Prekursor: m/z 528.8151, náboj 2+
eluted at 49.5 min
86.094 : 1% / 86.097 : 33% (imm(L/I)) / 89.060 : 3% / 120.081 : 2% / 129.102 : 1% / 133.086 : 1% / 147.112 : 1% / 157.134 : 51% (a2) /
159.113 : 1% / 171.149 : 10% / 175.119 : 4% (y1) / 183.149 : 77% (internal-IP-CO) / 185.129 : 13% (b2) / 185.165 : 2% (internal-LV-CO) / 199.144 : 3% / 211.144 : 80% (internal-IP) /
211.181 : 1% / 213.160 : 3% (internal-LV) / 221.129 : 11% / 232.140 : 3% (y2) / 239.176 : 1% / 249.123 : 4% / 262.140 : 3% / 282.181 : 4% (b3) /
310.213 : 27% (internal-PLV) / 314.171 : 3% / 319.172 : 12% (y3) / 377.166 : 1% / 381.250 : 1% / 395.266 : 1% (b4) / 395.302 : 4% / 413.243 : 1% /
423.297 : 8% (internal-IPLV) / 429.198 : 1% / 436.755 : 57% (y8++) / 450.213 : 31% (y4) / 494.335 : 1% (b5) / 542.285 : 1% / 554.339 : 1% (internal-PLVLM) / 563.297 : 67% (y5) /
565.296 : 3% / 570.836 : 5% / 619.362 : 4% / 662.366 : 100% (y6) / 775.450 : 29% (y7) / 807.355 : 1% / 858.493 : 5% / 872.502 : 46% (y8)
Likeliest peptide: AIPLVLMSGR (confident, 99%)
Calculated mass: 1055.6161 Da
Error: -0.5 ppm
Explained intensity: 89%
Bonds covered: 8 of 9
Source protein: CheY subfamily (slr2024, P73243)
Precursor neutral mass: 1055.616 Da

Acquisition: The sample originates from Synechocystis sp. PCC 6803 substr. GT-I. The sample: strain: PCC 6803 substrain GT-I; material: cells; medium: BG-11; setting: turbidostat photobioreactor, artificial day-night light regime, 7% CO2. The protease here was trypsin. The instrument in this experiment was Q Exactive HF; ions were fragmented by HCD.